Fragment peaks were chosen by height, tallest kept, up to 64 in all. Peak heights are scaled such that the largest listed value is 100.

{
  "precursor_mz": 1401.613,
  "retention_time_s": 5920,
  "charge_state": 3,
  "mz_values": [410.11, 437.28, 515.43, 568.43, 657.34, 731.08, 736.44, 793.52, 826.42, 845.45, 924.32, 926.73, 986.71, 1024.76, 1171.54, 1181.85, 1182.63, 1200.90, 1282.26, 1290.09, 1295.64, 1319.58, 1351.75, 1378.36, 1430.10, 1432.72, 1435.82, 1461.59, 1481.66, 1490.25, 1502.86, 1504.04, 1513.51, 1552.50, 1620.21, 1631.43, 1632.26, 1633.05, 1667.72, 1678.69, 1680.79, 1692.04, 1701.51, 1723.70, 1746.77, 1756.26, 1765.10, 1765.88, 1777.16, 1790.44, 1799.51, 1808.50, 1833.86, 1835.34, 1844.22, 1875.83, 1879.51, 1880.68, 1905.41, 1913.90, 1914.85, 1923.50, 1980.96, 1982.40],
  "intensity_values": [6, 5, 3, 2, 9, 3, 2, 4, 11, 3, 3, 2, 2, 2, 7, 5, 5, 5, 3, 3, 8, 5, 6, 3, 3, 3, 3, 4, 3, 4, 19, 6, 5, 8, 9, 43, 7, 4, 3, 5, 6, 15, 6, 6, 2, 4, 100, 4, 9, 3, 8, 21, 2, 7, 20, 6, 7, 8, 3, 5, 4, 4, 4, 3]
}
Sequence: GISTSAASPAVGTVGMDMDEDDDFSKWNFYYSPQSSPDK [0.90]
PTMs: none
Calculated monoisotopic mass: 4201.8045 Da
Matched intensity: 53%
Backbone bonds with an ion: 11 of 38
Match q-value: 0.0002
From protein: Apolipoprotein B-100 (APOB, P04114)
Measured neutral mass: 4201.817 Da
Order not shown by the fragments: G1-A6, P9-A10, G12-D23, K26-W27, N28-F29, S32-K39
Peak labels:
b8-H2O: 657.34
b10-NH3: 826.42
y8: 845.45
y10: 1171.54
y12: 1432.72
b17 or y25^2: 1502.86
y28^2: 1631.43
y29^2: 1680.79
y14: 1746.77
y31^2: 1765.10
y32-H2O^2: 1799.51
y32^2: 1808.50
y15: 1833.86
y33^2: 1844.22
y16: 1980.96

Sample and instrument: The sample under study is from Homo sapiens. Recorded for this sample: material: blood plasma, immunodepleted of 14 abundant proteins. Enzymatic digestion was performed using trypsin. Measured on LTQ Orbitrap Elite (CID). Fragment m/z values are accurate only to about 0.5.